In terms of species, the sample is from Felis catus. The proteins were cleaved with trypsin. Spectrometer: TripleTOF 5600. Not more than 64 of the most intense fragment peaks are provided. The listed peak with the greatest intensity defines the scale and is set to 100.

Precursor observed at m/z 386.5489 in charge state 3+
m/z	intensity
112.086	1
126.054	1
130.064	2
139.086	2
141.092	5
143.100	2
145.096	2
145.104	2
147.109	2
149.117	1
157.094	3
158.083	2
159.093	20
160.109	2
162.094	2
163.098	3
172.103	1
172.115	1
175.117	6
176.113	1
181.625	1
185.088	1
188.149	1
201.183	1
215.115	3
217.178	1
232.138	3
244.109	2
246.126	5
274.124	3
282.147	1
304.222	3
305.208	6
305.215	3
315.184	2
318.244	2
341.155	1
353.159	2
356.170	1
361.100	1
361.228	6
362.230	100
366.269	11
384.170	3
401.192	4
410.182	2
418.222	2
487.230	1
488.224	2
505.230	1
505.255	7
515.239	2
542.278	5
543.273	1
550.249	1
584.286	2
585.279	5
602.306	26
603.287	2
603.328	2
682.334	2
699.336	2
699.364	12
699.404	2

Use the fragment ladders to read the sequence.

Neutral mass 1156.625 Da (precursor m/z 386.5489, 3+).

y-ion ladder, read starting at the C-terminus, from H2O plus a proton (19.018):
y1 175.117: +156.099 = R
y2 232.138: +57.021 = G
y3 418.222: +186.084 = W
y4 505.255: +87.033 = S
y5 602.306: +97.051 = P
y6 699.364: +97.058 = P
MH+ minus the last y ion: 458.27 = a mass that would fit G + P, after taking off the terminal +304.21

The steps fix [458.27 Da]PPSWGR, where a mass stands for residues that they leave open.

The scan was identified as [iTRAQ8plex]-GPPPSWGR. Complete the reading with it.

Gap 458.27 -> [iTRAQ8plex]-GP (458.280)
Calculated mass 1156.630 Da; observed 1156.625 Da.

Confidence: confident
Identified fragments: imm. R-17 (112.086) | imm. W (159.093) | y1 (175.117) | y2-17 (215.115) | y2 (232.138) | int(WG) (244.109) | int(PPS) (282.147) | tag ion (305.215) | b1 (362.230) | y3-17 (401.192) | y3 (418.222) | y4-17 (488.224) | y4 (505.255) | y5-18 (584.286) | y5-17 (585.279) | y5 (602.306) | y6-17 (682.334) | y6 (699.364)